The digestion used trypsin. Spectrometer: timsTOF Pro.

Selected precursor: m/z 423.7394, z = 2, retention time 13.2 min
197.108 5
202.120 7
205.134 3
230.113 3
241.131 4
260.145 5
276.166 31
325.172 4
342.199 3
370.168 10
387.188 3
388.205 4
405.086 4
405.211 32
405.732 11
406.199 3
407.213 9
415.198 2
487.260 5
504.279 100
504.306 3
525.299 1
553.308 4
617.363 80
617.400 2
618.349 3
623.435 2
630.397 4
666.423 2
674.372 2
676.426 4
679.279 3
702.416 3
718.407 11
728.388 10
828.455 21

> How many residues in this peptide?
7 residues long.

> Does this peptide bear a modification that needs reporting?
No, there is none to report.

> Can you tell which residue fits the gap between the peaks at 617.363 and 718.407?
Peak-to-peak difference 101.044; matches threonine (T), residue mass 101.048.

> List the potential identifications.
1. QTLVETR: confident, 99%

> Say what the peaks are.
504.279 → y4
617.363 → y5
405.211 → y3
276.166 → y2
718.407 → y6
202.120 → a2
487.260 → y4-NH3
553.308 → b5-H2O
230.113 → b2

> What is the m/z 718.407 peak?
Identity of m/z 718.407: y6 - the last 6 residues (TLVETR), charge 1+.

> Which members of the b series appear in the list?
b2.

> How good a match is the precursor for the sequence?
The calculated m/z is 423.7376, so the error is +4.2 ppm.